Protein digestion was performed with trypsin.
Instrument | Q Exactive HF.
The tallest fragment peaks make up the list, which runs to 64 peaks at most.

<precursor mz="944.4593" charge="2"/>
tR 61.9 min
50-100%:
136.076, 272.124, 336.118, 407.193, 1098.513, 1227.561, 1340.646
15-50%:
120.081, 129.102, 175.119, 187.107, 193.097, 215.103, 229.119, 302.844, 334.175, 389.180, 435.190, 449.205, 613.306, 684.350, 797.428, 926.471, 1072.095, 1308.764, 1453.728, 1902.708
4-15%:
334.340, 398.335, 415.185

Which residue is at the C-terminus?
Arginine, R.

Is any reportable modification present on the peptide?
No, there is none to report.

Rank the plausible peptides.
VDGYILEGDELAFYQR
How sure: 0.99

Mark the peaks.
120.081  immonium F
136.076  immonium Y
175.119  y1
187.107  a2
215.103  b2
272.124  b3
334.175  GYI internal
336.118  DGY internal
407.193  a4
415.185  LEGD internal
435.190  b4
449.205  DGYI internal
613.306  y4
684.350  y5
797.428  y6
926.471  y7
1098.513  y9
1227.561  y10
1340.646  y11
1453.728  y12

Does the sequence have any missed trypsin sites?
Missed cleavages: none.